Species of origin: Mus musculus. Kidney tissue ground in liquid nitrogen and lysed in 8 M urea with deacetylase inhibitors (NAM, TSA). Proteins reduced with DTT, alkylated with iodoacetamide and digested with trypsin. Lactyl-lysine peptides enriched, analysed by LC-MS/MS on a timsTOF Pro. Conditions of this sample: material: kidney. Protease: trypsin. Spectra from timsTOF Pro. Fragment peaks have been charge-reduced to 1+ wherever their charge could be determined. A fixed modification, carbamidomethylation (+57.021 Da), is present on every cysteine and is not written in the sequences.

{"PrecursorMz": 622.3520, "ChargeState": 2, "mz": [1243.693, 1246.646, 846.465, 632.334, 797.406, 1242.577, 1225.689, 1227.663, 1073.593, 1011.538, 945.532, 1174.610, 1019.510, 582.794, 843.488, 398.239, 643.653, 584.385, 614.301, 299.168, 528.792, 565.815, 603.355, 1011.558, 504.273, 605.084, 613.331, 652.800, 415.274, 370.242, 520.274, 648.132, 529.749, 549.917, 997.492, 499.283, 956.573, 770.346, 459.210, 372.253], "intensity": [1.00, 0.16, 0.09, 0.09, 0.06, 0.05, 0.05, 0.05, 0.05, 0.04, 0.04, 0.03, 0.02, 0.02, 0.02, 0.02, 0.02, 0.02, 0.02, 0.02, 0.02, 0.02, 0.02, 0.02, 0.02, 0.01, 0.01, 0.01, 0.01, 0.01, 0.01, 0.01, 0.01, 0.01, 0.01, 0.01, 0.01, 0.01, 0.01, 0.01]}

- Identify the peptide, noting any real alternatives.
  IGQVK[hydroxyisobutyryl]QELSR
Match probability: 0.90
Also possible: none found

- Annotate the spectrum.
  b3 at 299.168, a4 at 370.242, b4 at 398.239, y4 at 504.273, y8-NH3^2 at 528.792, y9^2 at 565.815, y5 at 632.334, y6 at 846.465, y7 at 945.532, y8 at 1073.593, parent at 1243.693

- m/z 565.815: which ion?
  You are looking at y9^2 at m/z 565.815, which corresponds to the last 9 residues (GQVKQELSR), charge 2+.

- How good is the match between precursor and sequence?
  The calculated m/z comes out at 622.3539, for an error of -3.0 ppm.

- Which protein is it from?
  ELKS/Rab6-interacting/CAST family member 1 (Erc1, Q99MI1), residues 468 to 477.

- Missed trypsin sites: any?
  It has none.